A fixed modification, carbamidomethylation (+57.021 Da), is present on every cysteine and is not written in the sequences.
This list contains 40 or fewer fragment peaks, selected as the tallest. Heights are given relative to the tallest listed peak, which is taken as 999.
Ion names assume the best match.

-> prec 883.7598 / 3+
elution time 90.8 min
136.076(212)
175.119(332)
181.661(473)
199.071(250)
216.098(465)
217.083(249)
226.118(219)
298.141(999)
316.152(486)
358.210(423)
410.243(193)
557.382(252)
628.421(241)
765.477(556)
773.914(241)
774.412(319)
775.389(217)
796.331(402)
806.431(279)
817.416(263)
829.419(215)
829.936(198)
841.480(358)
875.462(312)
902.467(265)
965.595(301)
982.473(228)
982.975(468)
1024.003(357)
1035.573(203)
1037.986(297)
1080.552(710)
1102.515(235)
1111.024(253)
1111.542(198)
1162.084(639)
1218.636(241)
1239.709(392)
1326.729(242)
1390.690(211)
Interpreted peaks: 175.119 = y1 +R, 557.382 = y5, 628.421 = y6 +A, 765.477 = y7 +H, 965.595 = y9 +TV, 1390.690 = y12 +DYM[Oxidation], 773.914 = y14^2 +GV, 902.467 = y16^2 +EQ, 982.473 = y17^2 +C, 1111.024 = y19^2 +EQ, 217.083 = b2 +DT, 316.152 = b3 +V, 1326.729 = y12-CH4SO, 829.419 = y15-NH3^2, 1037.986 = y18-NH3^2, 1102.515 = y19-NH3^2, 199.071 = b2-H2O, 298.141 = b3-H2O, 136.076 = imm Y, 774.412 = y14^2 isotope, 982.975 = y17^2 isotope
Match: DTVIEQCEQGVDYM[Oxidation]TVHAGVLLR
Confidence in the match: confident, 99%
Modifications: oxidation on M14
Formula: C112H181N31O39S2
Calculated monoisotopic mass: 2648.2574 Da
Explained intensity: 51%
From protein: Phosphomethylpyrimidine synthase (thiC, P9WG79)
Residues: 224-246
Protein's organism: Mycobacterium tuberculosis
Measured neutral mass: 2648.258 Da
Order not fixed by the main ion series: D1-T2, E5-Q6, E8-Q9, G10-V11, D12-M14, T15-V16, G19-L22

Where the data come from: Taxonomy: Mycobacterium tuberculosis H37Rv. Proteolysis was carried out with trypsin. Instrument for these spectra: Orbitrap Eclipse.